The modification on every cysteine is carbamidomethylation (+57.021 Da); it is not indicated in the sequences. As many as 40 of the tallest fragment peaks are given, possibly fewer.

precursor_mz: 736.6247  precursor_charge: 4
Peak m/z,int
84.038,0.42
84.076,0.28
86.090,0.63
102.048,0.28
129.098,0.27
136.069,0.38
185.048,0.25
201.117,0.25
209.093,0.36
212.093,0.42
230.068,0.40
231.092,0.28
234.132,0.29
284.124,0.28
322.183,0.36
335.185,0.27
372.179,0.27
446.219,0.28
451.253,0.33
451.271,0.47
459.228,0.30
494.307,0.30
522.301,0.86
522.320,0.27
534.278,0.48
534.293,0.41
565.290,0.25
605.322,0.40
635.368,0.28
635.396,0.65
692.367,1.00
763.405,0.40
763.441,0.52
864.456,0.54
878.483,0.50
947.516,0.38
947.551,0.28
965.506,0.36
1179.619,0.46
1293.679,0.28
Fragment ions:
534.293  y5
605.322  y6
692.367  y7
763.405  y8
864.456  y9
451.271  b4
522.301  b5
635.396  b6
763.441  b7
878.483  b8
965.506  b9
1179.619  b11
1293.679  b12
446.219  y4-NH3
947.516  b9-H2O
372.179  internal EEL
Likeliest peptide: SLIHAIQDSVDNVAASSEELTASAAQTSK - 0.90
PTMs: none
Elemental formula: C122H203N35O49
Error: +7.7 ppm
Protein: Methyl-accepting chemotaxis protein McpA (mcpA, P39214)
Position in protein: 352-380
Residues the ladder does not order: S1-H4, V10-D11, V13-L20, A25-K29

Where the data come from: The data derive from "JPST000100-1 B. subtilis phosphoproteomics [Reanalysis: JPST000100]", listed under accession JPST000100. The sample material stems from Bacillus subtilis. Sample conditions: extract: phosphopeptide enrichment. The digest was prepared with trypsin. Data were collected on TripleTOF 5600.